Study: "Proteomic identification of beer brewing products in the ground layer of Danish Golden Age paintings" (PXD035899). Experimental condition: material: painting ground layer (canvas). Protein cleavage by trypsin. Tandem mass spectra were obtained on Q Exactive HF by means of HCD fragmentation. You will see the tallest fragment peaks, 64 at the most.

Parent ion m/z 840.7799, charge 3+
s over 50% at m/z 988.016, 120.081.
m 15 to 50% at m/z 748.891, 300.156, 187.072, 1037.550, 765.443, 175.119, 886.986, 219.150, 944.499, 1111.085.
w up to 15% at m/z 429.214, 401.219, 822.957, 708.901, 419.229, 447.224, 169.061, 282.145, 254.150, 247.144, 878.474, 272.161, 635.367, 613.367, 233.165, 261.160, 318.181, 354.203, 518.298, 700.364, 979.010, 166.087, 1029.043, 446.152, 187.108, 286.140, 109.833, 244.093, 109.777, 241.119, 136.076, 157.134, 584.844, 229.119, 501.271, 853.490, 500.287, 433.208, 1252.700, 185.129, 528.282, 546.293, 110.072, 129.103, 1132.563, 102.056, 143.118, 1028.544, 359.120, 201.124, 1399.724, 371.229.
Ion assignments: 175.119 is y1 | 613.367 is y5 | 584.844 is y10²⁺ | 635.367 is y11²⁺ | 708.901 is y12²⁺ | 765.443 is y13²⁺ | 822.957 is y14²⁺ | 886.986 is y15²⁺ | 944.499 is y16²⁺ | 988.016 is y17²⁺ | 1037.550 is y18²⁺ | 1111.085 is y19²⁺ | 187.072 is b2 | 300.156 is b3 | 447.224 is b4 | 546.293 is b5 | 853.490 is y7-NH3 | 1252.700 is y11-NH3 | 878.474 is y15-NH3²⁺ | 979.010 is y17-H2O²⁺ | 1028.544 is y18-H2O²⁺ | 1029.043 is y18-NH3²⁺ | 169.061 is b2-H2O | 282.145 is b3-H2O | 429.214 is b4-H2O | 528.282 is b5-H2O | 102.056 is a1 | 272.161 is a3 | 419.229 is a4 | 518.298 is a5 | 157.134 is int AI-CO | 185.129 is int AI | 187.108 is int VS | 201.124 is int DL-CO | 219.150 is int FV-CO | 229.119 is int DL | 233.165 is int LF-CO | 244.093 is int DQ | 247.144 is int FV | 261.160 is int LF | 318.181 is int GLF | 359.120 is int DQD | 446.152 is int SDQD | 120.081 is Imm-F
Proposed peptide: EGLFVSDQDLFTNAITRPIVER
Assignment confidence: high, 99%
Could also be: none
Formula: C112H178N30O36; Calculated mass: 2519.3020 Da; Matched intensity: 84%; Bonds covered: 13 of 21; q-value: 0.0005